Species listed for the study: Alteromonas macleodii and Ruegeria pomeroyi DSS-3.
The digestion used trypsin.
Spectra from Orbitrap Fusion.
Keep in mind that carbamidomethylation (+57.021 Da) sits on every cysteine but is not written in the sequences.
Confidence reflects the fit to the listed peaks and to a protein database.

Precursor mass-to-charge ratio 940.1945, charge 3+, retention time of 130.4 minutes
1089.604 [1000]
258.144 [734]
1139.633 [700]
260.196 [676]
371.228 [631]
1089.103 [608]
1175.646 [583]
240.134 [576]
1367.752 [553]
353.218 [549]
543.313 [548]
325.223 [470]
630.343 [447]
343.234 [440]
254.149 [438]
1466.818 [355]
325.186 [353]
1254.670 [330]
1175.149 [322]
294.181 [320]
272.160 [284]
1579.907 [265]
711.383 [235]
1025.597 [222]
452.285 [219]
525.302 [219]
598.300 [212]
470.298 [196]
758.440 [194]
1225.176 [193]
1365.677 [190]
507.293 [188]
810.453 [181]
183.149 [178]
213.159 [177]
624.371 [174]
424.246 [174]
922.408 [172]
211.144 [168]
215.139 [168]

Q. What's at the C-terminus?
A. The residue is lysine (K).

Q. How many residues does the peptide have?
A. Number of residues: 27.

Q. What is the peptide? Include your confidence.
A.
  VGTLVATPLNCLLVLDNGPIKSPADLK: 99%

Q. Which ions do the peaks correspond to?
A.
260.20,y2
543.31,y5
272.16,y5++
630.34,y6
758.44,y7
1025.60,y10
1139.63,y11
1254.67,y12
1367.75,y13
1466.82,y14
1579.91,y15
1089.10,y20++
1175.15,y22++
258.14,b3
371.23,b4
470.30,b5
525.30,y5-H2O
240.13,b3-H2O
353.22,b4-H2O
452.29,b5-H2O
624.37,b7-H2O
343.23,a4
183.15,internal PL-CO
211.14,internal PL
213.16,internal LV
215.14,internal TL
325.19,internal PLN
598.30,internal PLNCL
711.38,internal PLNCLL
1089.60,y20++ iso1
1175.65,y22++ iso1

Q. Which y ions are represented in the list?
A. y2, y5, y6, y7, y10, y11, y12, y13, y14, y15, y20 and y22.

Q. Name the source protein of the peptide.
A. ABC transporter, periplasmic substrate-binding protein (SPO0050, Q5LWK7, Ruegeria pomeroyi), residues 131 to 157.

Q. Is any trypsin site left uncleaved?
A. Missed cleavage count: 1; located after K21.

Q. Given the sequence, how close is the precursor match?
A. m/z calculated: 940.1964. Resulting error: -2.0 ppm.